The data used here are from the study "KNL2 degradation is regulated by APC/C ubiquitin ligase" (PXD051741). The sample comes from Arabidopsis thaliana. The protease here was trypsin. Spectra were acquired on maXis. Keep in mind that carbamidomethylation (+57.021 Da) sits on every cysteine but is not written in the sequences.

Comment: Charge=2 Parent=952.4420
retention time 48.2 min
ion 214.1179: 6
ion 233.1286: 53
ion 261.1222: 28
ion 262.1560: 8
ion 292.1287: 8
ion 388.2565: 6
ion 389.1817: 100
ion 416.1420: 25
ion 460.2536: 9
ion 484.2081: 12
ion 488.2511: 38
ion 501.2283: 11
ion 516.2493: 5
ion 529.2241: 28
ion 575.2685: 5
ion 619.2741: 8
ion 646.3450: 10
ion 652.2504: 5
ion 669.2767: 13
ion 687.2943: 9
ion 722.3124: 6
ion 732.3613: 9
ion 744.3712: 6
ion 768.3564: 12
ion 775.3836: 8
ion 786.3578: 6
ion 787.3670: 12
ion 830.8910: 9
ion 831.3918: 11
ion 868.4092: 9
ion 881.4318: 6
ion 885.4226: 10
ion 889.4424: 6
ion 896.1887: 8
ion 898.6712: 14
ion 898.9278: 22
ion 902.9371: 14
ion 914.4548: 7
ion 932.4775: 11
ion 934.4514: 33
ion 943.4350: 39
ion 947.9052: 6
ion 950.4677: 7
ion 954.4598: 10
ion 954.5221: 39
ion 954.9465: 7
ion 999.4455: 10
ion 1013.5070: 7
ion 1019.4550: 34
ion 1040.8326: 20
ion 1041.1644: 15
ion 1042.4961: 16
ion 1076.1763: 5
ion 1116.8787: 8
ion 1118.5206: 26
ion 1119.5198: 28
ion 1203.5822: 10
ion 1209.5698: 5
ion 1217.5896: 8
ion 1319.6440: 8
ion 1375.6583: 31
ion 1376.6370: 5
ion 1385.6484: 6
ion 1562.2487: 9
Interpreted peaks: y3 (388.2565), y5 (646.3450), y6 (775.3836), y8 (1019.4550), y9 (1118.5206), y10 (1217.5896), y12 (1375.6583), y15^2 (830.8910), b4 (416.1420), b5 (529.2241), b7 (687.2943), b8 (786.3578), b9 (885.4226), y8-18^2 (501.2283), b7-18 (669.2767), b8-18 (768.3564), b9-17 (868.4092), precursor-18^2 (943.4350), y15^2 iso1 (831.3918), y9 iso1 (1119.5198)
Best hit: NEGDLGTVVDEEEELQK, secure
Modifications: none; Elemental formula: C78H126N20O35; Error: +0.0 ppm; Intensity explained: 34%; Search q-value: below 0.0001; Precursor neutral mass: 1902.869 Da